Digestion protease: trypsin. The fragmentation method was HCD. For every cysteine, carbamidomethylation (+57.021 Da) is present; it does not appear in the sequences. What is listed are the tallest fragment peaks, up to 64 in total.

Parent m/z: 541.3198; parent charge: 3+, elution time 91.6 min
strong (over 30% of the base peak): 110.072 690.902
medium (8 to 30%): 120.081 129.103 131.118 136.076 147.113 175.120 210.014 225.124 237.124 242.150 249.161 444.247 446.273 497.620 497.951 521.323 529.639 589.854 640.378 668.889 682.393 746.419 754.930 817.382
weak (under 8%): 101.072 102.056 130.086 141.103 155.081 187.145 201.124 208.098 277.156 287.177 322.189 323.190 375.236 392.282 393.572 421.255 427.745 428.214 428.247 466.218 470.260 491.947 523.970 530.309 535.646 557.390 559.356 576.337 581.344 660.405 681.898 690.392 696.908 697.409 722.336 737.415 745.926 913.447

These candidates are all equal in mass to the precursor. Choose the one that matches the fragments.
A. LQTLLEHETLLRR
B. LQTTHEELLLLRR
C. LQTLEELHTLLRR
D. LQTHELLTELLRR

LQTTHEELLLLRR, option B. Counting the matched b and y ions gives 6 for A, 10 for B, 6 for C and 6 for D.

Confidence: near certain
Assignments:
175.120	y1
557.390	y4
392.282	y6^2
521.323	y8^2
589.854	y9^2
640.378	y10^2
690.902	y11^2
754.930	y12^2
242.150	b2
444.247	b4
581.344	y9-NH3^2
681.898	y11-H2O^2
682.393	y11-NH3^2
745.926	y12-H2O^2
746.419	y12-NH3^2
225.124	b2-NH3
535.646	p-NH3^3
101.072	Q immonium
102.056	E immonium
110.072	H immonium